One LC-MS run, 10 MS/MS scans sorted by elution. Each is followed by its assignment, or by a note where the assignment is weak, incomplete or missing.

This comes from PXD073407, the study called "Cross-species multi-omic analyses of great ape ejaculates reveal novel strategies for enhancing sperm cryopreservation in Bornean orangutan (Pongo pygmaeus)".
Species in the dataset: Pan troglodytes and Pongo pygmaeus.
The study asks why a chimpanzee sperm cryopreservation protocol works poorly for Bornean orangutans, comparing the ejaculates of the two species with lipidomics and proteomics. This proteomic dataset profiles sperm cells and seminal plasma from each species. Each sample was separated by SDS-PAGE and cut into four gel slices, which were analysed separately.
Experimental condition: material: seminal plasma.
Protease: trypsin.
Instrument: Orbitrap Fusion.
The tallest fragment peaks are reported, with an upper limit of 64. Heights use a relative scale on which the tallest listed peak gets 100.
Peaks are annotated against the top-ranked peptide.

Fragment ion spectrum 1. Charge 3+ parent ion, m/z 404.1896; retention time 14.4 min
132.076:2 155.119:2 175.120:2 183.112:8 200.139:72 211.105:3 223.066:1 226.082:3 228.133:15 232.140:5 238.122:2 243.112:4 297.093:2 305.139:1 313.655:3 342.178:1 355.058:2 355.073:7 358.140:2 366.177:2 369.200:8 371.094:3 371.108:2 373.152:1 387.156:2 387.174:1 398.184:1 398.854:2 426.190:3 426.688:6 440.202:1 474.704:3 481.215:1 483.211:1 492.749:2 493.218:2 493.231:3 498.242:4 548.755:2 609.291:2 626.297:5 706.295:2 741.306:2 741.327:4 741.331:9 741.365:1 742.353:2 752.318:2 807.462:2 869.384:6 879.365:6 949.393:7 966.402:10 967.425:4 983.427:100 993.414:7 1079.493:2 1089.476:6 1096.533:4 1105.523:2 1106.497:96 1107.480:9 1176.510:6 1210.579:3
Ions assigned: 175.120 = y1; 232.140 = y2; 369.200 = y3; 498.242 = y4; 626.297 = y5; 313.655 = y5++; 741.327 = y6; 869.384 = y7; 983.427 = y8; 1096.533 = y9; 548.755 = y9++; 366.177 = y9+++; 228.133 = b2; 342.178 = b3; 481.215 = y4-NH3; 305.139 = y5-NH3++; 426.190 = y7-H2O++; 426.688 = y7-NH3++; 966.402 = y8-NH3; 483.211 = y8-H2O++; 1079.493 = y9-NH3; 211.105 = b2-NH3; 200.139 = a2; 398.184 = prec-H2O+++
ID: NLNQDQEHGR
Assignment confidence: almost certain
Precursor neutral mass: 1209.547 Da
Residues whose order the peaks leave open: none

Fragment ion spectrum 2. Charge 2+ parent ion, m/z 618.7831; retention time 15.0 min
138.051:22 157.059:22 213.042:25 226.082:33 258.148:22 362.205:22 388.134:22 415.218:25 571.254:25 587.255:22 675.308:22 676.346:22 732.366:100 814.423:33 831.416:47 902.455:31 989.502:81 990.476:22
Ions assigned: 362.205 = y3; 732.366 = y7; 902.455 = y9; 989.502 = y10; 258.148 = y2-NH3; 388.134 = b4-H2O
ID: SC(cam)SAVGAQNSQK
Assignment confidence: highly likely
Precursor neutral mass: 1235.552 Da
Residues whose order the peaks leave open: S1-C2, A4-V5, G6-N9, S10-K12

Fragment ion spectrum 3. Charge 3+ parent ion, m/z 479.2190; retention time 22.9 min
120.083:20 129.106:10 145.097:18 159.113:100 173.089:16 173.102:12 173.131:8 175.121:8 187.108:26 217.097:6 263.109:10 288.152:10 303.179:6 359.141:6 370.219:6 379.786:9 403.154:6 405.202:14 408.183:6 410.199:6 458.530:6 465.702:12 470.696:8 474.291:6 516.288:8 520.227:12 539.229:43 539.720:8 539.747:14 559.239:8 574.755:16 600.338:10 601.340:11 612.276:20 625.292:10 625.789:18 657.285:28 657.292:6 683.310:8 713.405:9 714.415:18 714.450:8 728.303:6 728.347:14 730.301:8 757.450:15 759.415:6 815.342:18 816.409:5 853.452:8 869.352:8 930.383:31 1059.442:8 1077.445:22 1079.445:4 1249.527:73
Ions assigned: 175.121 = y1; 405.202 = y3; 520.227 = y4; 657.292 = y5; 815.342 = y7; 408.183 = y7++; 930.383 = y8; 465.702 = y8++; 1077.445 = y9; 539.229 = y9++; 574.755 = y10++; 1249.527 = y11; 187.108 = b2; 288.152 = b3; 1059.442 = y9-H2O; 159.113 = a2; 145.097 = TA-CO internal; 173.089 = TA internal; 120.083 = imm F
ID: SVTAFDSAHDTER
Assignment confidence: almost certain
Precursor neutral mass: 1434.635 Da
Residues whose order the peaks leave open: S1-V2, S7-A8, T11-E12

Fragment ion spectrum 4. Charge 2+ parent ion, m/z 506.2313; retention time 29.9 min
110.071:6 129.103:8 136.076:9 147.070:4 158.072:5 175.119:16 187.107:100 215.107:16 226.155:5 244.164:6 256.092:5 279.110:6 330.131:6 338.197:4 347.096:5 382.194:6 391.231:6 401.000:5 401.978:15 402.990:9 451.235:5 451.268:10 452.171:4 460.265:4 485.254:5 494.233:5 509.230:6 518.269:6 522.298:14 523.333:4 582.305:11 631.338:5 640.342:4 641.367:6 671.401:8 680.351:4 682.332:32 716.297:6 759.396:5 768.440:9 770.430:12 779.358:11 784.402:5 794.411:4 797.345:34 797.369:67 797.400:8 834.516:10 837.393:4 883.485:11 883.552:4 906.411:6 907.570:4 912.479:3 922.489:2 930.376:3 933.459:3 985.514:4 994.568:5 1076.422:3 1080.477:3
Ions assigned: 175.119 = y1; 451.268 = y3; 522.298 = y4; 682.332 = y5; 797.369 = y6; 215.107 = b2; 330.131 = b3; 779.358 = y6-H2O; 187.107 = a2; 136.076 = imm Y
ID: DVDC(cam)AYLR
Assignment confidence: almost certain
Precursor neutral mass: 1010.448 Da
Residues whose order the peaks leave open: D1-V2, Y6-L7

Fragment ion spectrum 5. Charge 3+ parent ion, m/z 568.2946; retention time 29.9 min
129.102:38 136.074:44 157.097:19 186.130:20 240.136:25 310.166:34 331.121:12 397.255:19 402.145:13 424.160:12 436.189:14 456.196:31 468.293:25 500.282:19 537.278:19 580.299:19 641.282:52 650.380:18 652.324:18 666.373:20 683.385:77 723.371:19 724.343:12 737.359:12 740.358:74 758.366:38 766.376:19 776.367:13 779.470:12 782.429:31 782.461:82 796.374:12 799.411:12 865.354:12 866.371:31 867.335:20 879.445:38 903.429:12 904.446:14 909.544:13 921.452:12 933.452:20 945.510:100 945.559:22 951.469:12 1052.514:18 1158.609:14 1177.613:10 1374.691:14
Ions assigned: 397.255 = y3; 468.293 = y4; 683.385 = y6; 782.461 = y7; 945.510 = y8; 1158.609 = y10; 1374.691 = y12; 723.371 = y13++; 157.097 = b2; 758.366 = b8; 240.136 = b3-H2O; 641.282 = b7-H2O; 740.358 = b8-H2O; 903.429 = b9-H2O; 129.102 = a2; 331.121 = SEN internal; 136.074 = imm Y
ID: VGTASENVYVNTAHLK
Assignment confidence: almost certain
Precursor neutral mass: 1701.862 Da
Residues whose order the peaks leave open: V1-G2, S5-E6, N7-V8, N11-T12, H14-K16

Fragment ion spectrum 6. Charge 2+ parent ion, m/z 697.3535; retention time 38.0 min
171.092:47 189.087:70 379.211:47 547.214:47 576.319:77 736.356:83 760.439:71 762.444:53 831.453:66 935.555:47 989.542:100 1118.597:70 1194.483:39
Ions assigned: 576.319 = y5; 760.439 = y7; 989.542 = y10; 1118.597 = y11; 189.087 = b2
ID: STSEGTAALGC(cam)LVK
Assignment confidence: highly likely
Precursor neutral mass: 1392.692 Da
Residues whose order the peaks leave open: S1-T2, G5-A7, A8-L9, G10-K14

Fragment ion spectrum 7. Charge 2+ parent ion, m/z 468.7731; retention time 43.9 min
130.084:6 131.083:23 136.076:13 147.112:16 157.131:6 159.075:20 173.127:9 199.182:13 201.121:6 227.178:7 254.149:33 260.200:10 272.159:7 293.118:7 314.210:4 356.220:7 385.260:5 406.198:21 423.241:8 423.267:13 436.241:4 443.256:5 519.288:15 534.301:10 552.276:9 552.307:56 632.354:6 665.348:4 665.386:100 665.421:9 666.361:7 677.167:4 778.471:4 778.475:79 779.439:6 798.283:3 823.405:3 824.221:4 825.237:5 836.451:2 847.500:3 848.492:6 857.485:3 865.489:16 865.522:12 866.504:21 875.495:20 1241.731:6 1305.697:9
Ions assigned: 147.112 = y1; 260.200 = y2; 423.267 = y3; 552.307 = y4; 665.386 = y5; 778.471 = y6; 865.489 = y7; 159.075 = b2; 272.159 = b3; 130.084 = y1-NH3; 534.301 = y4-H2O; 847.500 = y7-H2O; 848.492 = y7-NH3; 254.149 = b3-H2O; 131.083 = a2; 199.182 = LI-CO internal; 227.178 = LI internal; 314.210 = SLI internal; 356.220 = LIE internal; 406.198 = IEY internal; 136.076 = imm Y
ID: ASLIEYIK
Assignment confidence: almost certain
Precursor neutral mass: 935.532 Da
Residues whose order the peaks leave open: none

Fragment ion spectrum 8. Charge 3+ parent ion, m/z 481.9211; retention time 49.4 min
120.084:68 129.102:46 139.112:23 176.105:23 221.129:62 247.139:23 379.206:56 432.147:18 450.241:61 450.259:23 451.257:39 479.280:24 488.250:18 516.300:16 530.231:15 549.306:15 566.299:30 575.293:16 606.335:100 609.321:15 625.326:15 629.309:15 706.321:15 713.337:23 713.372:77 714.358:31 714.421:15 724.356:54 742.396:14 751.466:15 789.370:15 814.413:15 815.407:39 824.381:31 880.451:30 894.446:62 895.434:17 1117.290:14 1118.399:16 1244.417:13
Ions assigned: none
ID: unassigned
Precursor neutral mass: 1442.741 Da

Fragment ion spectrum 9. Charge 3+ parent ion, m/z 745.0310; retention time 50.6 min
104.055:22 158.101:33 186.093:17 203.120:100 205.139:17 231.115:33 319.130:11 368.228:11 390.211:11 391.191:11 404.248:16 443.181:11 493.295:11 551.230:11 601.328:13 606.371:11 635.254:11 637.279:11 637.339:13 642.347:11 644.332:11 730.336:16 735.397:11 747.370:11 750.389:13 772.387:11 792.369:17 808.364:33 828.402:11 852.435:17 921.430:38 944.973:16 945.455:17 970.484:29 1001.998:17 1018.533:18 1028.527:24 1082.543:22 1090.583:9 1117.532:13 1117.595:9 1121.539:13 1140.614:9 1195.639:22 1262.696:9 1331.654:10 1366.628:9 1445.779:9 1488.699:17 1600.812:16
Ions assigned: 404.248 = y4; 735.397 = y7; 1082.543 = y10; 1195.639 = y11; 1445.779 = y13; 852.435 = y15++; 944.973 = y17++; 1001.998 = y18++; 231.115 = b2; 203.120 = a2; 104.055 = imm M
ID: MVNGQEELHIISM(ox)ETTSIGK
Assignment confidence: highly likely
Precursor neutral mass: 2232.071 Da
Residues whose order the peaks leave open: M1-V2, G4-Q5, L8-H9, I11-M13, E14-T16, S17-K20

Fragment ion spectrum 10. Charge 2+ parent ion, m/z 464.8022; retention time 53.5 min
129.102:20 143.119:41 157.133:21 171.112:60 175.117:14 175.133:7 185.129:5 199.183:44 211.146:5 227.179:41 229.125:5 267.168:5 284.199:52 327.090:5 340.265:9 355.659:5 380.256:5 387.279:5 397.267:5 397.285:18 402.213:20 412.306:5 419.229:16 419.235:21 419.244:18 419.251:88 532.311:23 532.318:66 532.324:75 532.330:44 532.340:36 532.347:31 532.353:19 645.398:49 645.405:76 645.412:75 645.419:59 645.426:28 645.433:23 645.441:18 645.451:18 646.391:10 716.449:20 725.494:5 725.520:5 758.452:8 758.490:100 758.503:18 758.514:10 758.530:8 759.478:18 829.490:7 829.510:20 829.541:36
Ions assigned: 175.117 = y1; 419.244 = y3; 532.324 = y4; 645.405 = y5; 758.490 = y6; 829.541 = y7; 171.112 = b2; 284.199 = b3; 397.285 = b4; 402.213 = y3-NH3; 143.119 = a2
ID: VAIIIPFR
Assignment confidence: about even
Other possibilities: VAILIPFR (about even)
The sequence fits with Ile and with Leu.
Precursor neutral mass: 927.590 Da